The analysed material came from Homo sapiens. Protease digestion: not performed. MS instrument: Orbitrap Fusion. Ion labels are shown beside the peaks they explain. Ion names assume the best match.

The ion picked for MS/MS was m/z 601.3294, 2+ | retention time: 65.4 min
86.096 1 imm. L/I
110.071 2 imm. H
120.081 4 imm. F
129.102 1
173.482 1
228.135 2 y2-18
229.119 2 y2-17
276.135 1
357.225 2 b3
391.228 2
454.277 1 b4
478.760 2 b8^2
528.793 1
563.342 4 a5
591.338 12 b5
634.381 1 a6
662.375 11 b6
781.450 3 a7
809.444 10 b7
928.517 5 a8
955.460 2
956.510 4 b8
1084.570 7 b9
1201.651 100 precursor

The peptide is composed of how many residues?
10 residues in total.

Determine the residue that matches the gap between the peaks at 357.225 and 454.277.
The match is proline (P): gap 97.052, residue mass 97.053.

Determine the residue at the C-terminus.
Valine, i.e. V.

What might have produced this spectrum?
  RISPHAFFQV (0.99)

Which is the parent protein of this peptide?
tRNA (uracil-5-)-methyltransferase homolog A (TRMT2A, Q8IZ69), residues 403 to 412.

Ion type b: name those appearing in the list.
b3, b4, b5, b6, b7, b8 and b9.

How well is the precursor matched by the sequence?
Taking 601.3275 as the calculated m/z, the error equals +3.2 ppm.